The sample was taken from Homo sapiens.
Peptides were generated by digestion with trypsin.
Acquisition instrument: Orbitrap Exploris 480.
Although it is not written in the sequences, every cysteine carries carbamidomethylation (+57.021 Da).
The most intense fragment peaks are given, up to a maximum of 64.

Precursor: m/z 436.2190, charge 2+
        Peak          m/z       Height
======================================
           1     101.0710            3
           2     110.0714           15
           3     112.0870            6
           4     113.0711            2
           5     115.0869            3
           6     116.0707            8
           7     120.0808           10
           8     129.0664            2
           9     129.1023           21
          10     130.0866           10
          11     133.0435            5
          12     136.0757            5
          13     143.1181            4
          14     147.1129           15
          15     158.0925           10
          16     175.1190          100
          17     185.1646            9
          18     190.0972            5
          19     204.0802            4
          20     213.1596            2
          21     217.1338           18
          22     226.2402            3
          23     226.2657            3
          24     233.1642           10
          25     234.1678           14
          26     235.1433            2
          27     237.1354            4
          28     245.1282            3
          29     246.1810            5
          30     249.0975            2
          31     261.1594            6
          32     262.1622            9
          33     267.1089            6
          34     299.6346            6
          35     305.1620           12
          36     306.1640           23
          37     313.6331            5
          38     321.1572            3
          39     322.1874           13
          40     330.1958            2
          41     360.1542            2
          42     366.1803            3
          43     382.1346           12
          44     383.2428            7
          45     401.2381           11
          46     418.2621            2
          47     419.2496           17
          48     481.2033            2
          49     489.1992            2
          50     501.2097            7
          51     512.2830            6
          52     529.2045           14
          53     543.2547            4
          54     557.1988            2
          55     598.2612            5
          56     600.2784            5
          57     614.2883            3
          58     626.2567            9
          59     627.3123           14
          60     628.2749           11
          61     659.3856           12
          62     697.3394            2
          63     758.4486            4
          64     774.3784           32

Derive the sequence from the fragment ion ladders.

The precursor has m/z 436.2190 and charge 2+, which gives a neutral mass of 870.423 Da.

y-ion ladder, read starting at the C-terminus, from H2O plus a proton (19.018):
y1 147.1129: +128.0951 = K
y2 246.1810: +99.0681 = V
y3 383.2428: +137.0618 = H
y4 512.2830: +129.0402 = E
y5 627.3123: +115.0293 = D
y6 774.3784: +147.0661 = F
Final y -> MH+: 97.05 = P

b series from the N-terminal end, starting value H+ (1.007):
b2 245.1282: +244.1209 = possibly F + P, or L/I + M (order not shown)
b3 360.1542: +115.0260 = D
b4 489.1992: +129.0450 = E
b5 626.2567: +137.0575 = H
The last b ion falls 227.16 short of MH+ minus water, which corresponds to possibly K + V (order not shown)

Sequence matched: PFDEHVK (theoretical mass 870.424 Da).

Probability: 0.99
Matched peaks: {"Imm-H": 110.0714, "Imm-F": 120.0808, "y1-18": 129.1023, "y1-17": 130.0866, "y1": 147.1129, "a2": 217.1338, "b2": 245.1282, "y2": 246.1810, "b5(2+)": 313.6331, "b3": 360.1542, "internal EHV": 366.1803, "internal DEH": 382.1346, "y3": 383.2428, "internal DEHV": 481.2033, "b4": 489.1992, "y4": 512.2830, "internal FDEH": 529.2045, "a5": 598.2612, "b5": 626.2567, "y5": 627.3123, "y6": 774.3784}